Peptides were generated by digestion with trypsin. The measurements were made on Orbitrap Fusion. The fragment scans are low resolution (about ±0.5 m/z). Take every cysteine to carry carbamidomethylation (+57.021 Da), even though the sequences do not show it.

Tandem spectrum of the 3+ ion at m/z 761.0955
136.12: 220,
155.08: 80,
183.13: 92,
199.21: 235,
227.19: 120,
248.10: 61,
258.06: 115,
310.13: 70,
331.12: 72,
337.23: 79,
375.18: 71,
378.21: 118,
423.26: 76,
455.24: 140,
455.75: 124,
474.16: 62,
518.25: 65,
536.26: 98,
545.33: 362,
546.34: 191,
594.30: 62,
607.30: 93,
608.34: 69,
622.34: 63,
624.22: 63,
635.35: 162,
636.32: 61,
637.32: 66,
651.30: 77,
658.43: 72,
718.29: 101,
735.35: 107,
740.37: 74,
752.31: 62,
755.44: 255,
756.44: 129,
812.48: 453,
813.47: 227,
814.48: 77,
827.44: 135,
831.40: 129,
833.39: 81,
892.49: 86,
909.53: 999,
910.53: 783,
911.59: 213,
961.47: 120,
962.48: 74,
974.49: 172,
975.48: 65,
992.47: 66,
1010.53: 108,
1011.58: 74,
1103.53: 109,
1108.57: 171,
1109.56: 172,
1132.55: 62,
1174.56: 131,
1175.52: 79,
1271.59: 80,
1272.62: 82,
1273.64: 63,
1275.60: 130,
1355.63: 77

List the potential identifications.
LLLGTHPTQFYTPGPIGIISR - confident

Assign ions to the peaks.
375.18 (y3), 545.33 (y5), 658.43 (y6), 755.44 (y7), 378.21 (y7++), 812.48 (y8), 909.53 (y9), 455.24 (y9++), 227.19 (b2), 635.35 (b6), 833.39 (b8), 961.47 (b9), 1108.57 (b10), 1271.59 (b11), 735.35 (b13++), 992.47 (y10-H2O), 1355.63 (b12-NH3), 199.21 (a2 or b4++), 892.49 (y16++ or y9-NH3), 1010.53 (y10 or b19++), 136.12 (immonium Y), 756.44 (y7 M+1), 813.47 (y8 M+1)